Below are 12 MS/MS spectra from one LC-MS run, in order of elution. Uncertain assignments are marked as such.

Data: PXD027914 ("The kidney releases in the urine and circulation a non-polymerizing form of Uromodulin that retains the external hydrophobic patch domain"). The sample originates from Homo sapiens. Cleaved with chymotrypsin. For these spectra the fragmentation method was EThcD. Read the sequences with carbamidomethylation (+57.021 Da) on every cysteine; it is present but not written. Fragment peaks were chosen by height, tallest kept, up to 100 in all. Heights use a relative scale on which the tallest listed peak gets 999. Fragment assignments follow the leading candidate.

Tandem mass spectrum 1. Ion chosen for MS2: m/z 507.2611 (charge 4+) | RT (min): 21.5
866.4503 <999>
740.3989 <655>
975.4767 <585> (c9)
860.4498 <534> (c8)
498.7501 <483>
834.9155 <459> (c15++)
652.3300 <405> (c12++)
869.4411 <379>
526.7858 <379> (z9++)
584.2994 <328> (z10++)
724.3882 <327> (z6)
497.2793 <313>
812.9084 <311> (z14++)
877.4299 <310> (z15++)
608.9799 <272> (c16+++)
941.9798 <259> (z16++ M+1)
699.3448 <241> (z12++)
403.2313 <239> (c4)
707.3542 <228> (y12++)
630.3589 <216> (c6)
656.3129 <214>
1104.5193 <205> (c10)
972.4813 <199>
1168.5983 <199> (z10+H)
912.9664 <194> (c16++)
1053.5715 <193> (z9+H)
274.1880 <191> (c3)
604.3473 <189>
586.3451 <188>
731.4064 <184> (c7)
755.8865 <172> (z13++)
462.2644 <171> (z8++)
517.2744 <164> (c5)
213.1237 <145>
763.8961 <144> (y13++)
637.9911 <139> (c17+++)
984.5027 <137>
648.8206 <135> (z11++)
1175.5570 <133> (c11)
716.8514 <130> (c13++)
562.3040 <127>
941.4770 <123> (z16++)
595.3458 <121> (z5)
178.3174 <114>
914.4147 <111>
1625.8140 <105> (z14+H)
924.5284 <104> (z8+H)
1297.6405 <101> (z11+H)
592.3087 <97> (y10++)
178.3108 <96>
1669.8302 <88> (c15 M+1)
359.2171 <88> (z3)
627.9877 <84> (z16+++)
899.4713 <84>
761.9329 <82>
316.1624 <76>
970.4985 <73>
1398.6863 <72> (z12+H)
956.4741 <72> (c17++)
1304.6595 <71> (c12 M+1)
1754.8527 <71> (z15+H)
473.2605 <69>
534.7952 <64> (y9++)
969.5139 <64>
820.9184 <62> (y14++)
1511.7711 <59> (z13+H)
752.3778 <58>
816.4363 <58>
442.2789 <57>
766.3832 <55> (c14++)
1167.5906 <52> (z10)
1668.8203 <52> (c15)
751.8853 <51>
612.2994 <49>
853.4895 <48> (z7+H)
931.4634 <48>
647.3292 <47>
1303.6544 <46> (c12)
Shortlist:
* AGKENITEDEAKEVHRSL | confident, 99%
Explained intensity: 64%; Organism: Homo sapiens; Observed mass: 2025.015 Da

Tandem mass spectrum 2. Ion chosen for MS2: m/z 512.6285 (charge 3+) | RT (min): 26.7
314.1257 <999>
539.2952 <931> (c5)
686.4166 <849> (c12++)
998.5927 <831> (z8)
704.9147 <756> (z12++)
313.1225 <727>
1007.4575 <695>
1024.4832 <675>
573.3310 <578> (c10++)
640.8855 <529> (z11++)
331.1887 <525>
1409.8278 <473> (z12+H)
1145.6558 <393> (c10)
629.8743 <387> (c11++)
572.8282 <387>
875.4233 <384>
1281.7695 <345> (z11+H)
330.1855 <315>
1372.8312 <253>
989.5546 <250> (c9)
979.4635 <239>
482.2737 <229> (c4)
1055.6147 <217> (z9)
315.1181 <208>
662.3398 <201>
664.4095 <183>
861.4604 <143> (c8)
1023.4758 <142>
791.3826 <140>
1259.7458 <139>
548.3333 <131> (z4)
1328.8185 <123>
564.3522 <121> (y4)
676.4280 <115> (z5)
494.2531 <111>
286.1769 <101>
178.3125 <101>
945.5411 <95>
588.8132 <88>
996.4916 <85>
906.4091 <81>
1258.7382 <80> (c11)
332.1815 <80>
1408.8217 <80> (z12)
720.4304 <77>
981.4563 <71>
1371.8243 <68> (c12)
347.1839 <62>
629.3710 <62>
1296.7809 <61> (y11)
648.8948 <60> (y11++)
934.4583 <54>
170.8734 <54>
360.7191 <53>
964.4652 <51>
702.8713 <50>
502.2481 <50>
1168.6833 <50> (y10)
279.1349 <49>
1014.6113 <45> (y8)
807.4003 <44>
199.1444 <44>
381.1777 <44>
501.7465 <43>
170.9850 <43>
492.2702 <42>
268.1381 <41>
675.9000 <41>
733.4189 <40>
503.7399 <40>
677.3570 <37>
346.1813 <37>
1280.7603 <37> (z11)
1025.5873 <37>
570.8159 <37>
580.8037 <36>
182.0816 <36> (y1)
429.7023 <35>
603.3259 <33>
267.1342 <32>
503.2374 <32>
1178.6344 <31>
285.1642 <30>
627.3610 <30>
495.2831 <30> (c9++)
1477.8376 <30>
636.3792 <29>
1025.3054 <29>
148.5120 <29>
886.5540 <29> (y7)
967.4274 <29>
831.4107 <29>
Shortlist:
* [-17.0265]-QQKPGQPPKRLIY | confident, 99%
Explained intensity: 47%; Observed mass: 1534.864 Da

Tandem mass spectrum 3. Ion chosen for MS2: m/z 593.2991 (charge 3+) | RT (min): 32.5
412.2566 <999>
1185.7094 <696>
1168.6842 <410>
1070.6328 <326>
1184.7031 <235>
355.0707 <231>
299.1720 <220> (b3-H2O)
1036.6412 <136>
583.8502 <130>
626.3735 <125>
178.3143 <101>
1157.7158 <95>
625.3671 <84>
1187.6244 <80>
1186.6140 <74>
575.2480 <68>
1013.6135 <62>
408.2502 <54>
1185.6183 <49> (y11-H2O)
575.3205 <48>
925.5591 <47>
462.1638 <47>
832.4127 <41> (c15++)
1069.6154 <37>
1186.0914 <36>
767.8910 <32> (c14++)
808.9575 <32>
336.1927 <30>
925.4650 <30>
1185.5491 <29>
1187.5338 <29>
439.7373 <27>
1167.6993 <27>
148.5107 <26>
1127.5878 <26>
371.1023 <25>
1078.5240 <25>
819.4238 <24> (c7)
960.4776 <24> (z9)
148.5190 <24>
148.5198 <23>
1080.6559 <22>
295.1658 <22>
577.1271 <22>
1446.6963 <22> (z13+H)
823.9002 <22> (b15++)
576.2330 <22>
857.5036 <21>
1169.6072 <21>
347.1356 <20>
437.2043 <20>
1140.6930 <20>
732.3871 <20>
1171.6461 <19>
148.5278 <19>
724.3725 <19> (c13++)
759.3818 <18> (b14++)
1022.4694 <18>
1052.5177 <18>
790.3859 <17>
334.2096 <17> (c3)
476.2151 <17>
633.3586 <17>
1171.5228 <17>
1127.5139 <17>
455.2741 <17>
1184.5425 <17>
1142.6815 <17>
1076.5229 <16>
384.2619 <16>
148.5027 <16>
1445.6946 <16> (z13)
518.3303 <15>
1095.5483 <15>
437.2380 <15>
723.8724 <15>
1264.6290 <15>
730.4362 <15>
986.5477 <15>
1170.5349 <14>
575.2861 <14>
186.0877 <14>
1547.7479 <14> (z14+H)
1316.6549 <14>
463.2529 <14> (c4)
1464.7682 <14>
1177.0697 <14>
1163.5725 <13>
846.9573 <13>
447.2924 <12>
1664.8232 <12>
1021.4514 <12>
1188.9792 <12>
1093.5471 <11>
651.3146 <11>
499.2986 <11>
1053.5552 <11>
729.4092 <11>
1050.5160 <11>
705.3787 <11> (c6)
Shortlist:
* SKTEELNKEVASNSEL | probable, 90%
Explained intensity: 9%; Organism: Homo sapiens; Observed mass: 1776.875 Da

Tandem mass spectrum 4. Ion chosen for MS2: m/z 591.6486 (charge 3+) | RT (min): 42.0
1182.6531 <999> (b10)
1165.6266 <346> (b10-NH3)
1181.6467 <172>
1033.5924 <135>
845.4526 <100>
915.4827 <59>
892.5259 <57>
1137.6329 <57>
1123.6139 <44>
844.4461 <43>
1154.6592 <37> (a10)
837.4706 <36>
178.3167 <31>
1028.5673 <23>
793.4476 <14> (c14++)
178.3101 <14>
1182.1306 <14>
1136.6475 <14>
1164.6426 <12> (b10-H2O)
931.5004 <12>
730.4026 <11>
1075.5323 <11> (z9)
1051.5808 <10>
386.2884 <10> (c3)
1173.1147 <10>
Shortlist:
* VRLTPDERSKEGSIW | likely, 75%
Observed mass: 1771.924 Da

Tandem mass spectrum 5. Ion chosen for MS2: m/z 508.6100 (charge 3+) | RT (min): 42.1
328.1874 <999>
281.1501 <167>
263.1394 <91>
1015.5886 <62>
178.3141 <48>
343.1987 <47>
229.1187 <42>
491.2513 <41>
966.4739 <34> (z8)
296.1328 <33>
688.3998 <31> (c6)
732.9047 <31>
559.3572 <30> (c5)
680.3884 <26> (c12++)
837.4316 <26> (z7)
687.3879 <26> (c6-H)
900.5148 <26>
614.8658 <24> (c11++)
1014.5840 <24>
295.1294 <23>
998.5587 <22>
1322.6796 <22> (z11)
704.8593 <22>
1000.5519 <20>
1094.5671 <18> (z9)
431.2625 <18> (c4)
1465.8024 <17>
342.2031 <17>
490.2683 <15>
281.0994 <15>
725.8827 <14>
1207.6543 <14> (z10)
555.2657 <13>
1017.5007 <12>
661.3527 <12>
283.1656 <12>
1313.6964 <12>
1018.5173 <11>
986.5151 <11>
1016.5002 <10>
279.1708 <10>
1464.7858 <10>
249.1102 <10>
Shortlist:
* GKDIKEKALIDMY | probable, 90%
Explained intensity: 13%; Organism: Homo sapiens; Observed mass: 1522.808 Da

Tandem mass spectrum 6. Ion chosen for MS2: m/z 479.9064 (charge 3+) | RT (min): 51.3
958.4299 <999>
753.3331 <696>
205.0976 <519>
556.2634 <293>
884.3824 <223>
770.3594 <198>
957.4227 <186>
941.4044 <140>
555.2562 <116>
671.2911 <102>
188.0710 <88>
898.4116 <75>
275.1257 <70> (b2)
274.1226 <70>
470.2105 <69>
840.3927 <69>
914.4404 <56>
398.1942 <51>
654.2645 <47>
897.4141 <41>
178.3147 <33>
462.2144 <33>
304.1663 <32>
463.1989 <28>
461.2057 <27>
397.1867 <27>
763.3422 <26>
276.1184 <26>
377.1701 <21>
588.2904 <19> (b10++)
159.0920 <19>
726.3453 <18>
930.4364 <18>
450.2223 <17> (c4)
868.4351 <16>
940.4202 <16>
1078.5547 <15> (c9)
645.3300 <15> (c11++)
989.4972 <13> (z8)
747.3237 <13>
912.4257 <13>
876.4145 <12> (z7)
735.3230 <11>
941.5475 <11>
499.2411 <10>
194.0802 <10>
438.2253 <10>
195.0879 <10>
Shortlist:
* HHTGLRDPFNPF | probable, 90%
Explained intensity: 3%; Organism: Homo sapiens; Observed mass: 1436.697 Da

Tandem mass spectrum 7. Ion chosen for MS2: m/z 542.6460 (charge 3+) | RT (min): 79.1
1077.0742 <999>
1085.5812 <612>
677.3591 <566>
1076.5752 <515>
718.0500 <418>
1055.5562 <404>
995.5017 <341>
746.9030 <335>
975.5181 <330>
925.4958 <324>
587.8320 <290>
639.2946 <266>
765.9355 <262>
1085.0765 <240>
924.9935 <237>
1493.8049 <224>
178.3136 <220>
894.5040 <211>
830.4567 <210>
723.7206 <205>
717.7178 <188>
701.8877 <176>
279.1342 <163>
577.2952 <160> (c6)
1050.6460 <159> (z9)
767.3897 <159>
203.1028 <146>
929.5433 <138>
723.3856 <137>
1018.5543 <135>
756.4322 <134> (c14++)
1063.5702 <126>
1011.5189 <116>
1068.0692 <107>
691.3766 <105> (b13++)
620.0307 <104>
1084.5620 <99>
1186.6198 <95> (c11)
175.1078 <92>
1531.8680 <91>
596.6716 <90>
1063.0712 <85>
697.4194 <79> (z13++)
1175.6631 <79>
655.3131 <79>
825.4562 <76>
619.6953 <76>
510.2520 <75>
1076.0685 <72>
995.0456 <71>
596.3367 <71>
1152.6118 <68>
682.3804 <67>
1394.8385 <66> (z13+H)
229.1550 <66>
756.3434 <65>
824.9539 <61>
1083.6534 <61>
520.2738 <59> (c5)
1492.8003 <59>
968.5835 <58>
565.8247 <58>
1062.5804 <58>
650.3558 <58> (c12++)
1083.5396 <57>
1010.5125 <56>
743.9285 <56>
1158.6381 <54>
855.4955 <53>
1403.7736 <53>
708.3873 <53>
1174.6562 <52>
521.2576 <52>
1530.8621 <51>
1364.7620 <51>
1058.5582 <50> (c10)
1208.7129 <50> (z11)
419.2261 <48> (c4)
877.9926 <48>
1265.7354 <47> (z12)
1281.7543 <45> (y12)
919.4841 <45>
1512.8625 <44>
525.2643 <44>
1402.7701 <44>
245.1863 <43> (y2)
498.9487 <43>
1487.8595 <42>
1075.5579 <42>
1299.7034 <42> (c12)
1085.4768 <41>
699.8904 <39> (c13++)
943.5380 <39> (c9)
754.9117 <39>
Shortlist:
* ESKGTGRIPDQLVIL | probable, 90%
Explained intensity: 10%; Organism: Homo sapiens; Observed mass: 1624.916 Da

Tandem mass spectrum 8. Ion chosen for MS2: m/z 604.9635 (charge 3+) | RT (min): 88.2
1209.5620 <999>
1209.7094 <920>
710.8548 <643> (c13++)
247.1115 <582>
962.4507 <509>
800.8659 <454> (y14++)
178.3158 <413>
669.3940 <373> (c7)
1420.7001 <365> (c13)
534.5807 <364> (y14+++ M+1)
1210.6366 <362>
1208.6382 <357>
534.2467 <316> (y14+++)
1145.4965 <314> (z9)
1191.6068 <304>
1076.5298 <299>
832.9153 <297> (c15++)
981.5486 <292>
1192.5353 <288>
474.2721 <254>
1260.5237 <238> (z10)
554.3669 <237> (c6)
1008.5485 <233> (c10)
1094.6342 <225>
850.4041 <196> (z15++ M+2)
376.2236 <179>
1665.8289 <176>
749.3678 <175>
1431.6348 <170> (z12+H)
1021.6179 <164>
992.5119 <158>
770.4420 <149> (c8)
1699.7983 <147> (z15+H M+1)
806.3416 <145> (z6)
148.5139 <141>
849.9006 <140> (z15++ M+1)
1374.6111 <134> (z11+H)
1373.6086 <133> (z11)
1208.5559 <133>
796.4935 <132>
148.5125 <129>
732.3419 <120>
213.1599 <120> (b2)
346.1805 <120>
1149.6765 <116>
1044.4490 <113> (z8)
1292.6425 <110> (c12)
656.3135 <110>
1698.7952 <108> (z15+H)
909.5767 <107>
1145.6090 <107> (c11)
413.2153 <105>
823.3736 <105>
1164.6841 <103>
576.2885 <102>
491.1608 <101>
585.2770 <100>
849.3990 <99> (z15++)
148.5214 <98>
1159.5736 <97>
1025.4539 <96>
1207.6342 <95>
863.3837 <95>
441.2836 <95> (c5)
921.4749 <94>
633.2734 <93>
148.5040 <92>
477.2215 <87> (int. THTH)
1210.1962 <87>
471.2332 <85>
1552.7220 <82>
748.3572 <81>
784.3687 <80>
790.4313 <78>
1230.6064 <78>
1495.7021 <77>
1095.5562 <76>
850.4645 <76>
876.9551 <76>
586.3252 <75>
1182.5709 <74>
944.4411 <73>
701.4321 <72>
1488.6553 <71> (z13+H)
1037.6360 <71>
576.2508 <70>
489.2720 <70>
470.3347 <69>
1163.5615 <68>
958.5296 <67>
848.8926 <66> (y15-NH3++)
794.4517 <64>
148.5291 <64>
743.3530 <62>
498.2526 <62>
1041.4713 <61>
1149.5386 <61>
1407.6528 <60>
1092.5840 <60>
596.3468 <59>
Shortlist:
* VLPGGIDTHTHM[+15.9949]QFPF | confident, 99%
Explained intensity: 35%; Organism: Homo sapiens; Observed mass: 1811.869 Da

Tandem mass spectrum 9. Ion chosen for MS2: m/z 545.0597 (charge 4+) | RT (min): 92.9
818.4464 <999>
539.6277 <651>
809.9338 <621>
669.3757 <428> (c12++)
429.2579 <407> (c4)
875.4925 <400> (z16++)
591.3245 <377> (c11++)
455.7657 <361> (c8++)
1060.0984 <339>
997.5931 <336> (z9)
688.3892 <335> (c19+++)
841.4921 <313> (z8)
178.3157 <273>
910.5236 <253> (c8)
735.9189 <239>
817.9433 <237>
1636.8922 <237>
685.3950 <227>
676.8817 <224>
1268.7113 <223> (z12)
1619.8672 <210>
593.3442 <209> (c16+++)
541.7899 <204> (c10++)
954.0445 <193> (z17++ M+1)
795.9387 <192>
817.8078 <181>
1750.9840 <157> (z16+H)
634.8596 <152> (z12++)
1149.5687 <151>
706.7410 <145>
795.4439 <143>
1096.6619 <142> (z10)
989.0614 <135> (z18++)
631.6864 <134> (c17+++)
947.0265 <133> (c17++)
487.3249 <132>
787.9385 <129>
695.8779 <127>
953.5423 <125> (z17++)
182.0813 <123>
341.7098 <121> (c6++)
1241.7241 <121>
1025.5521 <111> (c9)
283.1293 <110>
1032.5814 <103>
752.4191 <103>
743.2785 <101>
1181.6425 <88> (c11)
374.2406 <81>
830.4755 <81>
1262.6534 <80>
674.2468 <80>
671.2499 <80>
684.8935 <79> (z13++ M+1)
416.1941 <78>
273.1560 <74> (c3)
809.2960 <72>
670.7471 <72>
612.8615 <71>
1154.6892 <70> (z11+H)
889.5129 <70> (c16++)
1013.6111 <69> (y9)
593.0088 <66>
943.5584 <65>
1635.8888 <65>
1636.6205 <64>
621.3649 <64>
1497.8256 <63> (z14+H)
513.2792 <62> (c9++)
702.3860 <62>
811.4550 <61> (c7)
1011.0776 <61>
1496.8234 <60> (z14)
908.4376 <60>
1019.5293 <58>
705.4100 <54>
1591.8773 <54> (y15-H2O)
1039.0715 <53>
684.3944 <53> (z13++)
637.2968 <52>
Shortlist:
* SPARRPEVDGVRKALQDLGL | confident, 99%
Explained intensity: 45%; Organism: Homo sapiens; Observed mass: 2176.210 Da

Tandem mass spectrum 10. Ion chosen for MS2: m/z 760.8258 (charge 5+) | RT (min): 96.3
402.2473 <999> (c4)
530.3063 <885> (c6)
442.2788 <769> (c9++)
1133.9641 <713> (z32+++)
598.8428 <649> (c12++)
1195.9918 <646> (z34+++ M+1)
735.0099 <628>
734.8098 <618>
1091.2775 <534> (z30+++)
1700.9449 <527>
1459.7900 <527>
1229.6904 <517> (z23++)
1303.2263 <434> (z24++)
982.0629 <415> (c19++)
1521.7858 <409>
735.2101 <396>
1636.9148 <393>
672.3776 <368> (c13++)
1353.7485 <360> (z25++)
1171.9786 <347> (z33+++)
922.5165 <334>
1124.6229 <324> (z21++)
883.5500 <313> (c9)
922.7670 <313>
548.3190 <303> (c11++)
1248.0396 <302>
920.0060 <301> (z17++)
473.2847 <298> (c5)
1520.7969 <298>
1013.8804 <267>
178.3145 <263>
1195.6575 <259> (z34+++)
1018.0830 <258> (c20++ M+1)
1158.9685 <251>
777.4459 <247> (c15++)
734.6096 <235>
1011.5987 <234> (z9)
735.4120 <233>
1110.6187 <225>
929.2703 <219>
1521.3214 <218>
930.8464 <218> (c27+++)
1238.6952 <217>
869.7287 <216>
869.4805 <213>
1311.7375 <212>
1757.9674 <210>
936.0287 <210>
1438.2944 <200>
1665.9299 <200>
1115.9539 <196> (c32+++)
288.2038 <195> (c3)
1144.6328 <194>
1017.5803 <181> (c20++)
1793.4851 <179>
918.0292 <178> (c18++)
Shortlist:
* AKANAGKPKDPTFIPAPIQAKTSPVDEKALQDQLVL | probable, 90%
Explained intensity: 56%; Organism: Homo sapiens; Observed mass: 3799.093 Da

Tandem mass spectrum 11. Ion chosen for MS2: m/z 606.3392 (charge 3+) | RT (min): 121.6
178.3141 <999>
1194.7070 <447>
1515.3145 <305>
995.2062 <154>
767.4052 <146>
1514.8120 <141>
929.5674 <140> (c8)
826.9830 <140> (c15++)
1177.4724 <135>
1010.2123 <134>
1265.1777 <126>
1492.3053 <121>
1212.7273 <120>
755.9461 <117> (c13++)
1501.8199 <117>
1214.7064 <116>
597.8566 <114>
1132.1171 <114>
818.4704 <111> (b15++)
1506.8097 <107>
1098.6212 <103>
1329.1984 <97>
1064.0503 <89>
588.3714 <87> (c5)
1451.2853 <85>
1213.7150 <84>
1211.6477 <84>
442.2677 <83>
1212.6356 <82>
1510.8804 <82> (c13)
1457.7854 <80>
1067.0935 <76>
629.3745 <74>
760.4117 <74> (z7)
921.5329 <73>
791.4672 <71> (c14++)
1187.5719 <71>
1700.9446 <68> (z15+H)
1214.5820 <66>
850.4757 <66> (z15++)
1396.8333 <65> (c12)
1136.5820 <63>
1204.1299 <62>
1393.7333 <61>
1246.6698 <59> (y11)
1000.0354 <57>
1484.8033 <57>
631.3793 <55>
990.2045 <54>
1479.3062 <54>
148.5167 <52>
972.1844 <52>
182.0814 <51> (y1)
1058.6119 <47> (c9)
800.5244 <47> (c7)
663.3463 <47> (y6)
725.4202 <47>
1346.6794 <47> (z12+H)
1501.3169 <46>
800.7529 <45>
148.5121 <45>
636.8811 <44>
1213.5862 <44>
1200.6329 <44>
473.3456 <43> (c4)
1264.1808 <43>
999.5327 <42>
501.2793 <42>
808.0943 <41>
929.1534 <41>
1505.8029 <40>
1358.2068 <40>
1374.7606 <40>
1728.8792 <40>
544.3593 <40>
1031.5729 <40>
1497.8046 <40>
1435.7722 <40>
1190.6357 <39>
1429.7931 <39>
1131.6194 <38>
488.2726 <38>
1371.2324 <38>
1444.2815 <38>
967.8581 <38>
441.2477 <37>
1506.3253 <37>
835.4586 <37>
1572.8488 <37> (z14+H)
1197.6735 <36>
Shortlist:
* TKILDVLEEIPKNAAY | confident, 99%
Explained intensity: 18%; Organism: Homo sapiens; Observed mass: 1815.996 Da

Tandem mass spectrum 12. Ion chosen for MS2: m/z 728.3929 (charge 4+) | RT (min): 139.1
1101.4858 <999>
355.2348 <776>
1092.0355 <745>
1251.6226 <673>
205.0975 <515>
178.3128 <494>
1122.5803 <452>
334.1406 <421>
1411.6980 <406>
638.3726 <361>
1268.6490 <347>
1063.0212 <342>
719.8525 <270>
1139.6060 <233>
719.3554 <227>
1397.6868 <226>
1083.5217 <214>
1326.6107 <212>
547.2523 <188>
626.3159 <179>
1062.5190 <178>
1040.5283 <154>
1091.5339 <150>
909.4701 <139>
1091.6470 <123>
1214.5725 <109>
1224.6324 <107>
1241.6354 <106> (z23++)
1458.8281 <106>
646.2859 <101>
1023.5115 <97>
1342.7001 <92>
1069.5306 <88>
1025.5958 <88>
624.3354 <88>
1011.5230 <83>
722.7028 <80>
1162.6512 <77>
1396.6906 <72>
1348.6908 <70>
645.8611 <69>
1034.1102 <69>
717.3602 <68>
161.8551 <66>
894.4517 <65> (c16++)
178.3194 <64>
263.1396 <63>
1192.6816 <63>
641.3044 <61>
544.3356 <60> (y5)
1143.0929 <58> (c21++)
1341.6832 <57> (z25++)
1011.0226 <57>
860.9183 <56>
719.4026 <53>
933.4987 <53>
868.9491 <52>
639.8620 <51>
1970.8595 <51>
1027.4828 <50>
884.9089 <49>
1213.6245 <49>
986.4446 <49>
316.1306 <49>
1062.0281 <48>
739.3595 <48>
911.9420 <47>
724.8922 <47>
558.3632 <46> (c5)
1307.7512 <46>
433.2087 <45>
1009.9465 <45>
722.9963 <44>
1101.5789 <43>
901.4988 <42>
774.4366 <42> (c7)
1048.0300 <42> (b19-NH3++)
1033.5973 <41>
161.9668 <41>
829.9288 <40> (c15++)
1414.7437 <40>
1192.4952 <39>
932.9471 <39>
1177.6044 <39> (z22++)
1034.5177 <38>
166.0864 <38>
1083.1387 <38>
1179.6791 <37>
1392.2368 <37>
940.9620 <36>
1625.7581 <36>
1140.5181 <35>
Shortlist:
* LVTVQDTEAHVPDVHEEVLGVVPITTL | probable, 85%
* LVTVQDTEHAVPDVHEEVLGVVPITTL | unlikely, 5%
The order of two neighbouring residues is in doubt.
Explained intensity: 4%; Organism: Homo sapiens; Observed mass: 2909.542 Da